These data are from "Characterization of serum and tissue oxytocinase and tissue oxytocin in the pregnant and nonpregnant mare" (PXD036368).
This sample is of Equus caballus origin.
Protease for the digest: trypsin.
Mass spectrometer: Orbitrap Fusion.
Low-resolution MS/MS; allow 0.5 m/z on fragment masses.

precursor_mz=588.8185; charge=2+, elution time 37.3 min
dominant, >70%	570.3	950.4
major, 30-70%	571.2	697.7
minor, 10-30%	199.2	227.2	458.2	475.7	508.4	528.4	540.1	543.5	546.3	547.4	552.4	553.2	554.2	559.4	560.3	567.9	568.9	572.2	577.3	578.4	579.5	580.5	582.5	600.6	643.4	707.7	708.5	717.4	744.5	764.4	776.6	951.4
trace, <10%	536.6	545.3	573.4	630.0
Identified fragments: 764.4 y6+, 950.4 y7+ +W, 475.7 y7++, 227.2 b2+ +II, 199.2 a2+, 951.4 y7+ isotope
Candidates:
  IIWEDIYPK - 90%
Modified residues: none | Molecular formula: C58H85N11O15 | Calculated mass: 1175.6227 Da | Share of listed intensity explained: 20% | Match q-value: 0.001 | Protein match: Glycogen debranching enzyme (AGL, A8BQB4) | Location: 287-295 | Taxon: Equus caballus | Neutral mass: 1175.622 Da